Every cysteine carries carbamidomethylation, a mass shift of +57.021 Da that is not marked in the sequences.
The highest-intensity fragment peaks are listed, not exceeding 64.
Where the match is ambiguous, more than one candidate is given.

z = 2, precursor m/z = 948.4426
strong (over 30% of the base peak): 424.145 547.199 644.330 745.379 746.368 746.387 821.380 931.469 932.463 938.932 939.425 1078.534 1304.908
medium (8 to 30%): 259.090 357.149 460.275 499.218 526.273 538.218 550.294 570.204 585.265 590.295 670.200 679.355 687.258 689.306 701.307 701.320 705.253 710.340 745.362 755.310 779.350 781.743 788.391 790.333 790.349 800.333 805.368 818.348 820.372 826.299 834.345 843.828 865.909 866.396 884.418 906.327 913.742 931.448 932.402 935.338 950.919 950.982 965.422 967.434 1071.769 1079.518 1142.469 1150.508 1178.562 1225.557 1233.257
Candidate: EEGSGSSALFWTPSGEVR, strong, 90%
Modified residues: none | Elemental formula: C82H122N22O30 | Calculated monoisotopic mass: 1894.8697 Da | Error: +0.5 ppm | Matched intensity: 28% | From protein: Oxysterol-binding protein-related protein 5 (OSBPL5, Q9H0X9) | Position in protein: 611-628 | Taxon: Homo sapiens | Measured neutral mass: 1894.871 Da | Stretches of unproven order: G3-S6, S7-L9, P13-R18
Fragment ions: b2 at 259.090, b6 at 547.199, y6 at 644.330, b8-H2O at 687.258, y13-NH3++ at 710.340, y7 at 745.379, b9-H2O at 800.333, b9 at 818.348, y8 at 931.469, precursor-H2O++ at 939.425, b10 at 965.422, y9 at 1078.534

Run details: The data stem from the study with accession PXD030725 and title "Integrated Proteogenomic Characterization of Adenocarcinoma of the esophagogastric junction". Sample source (organism): Homo sapiens. The digest was prepared with trypsin. Instrument for these spectra: autoflex.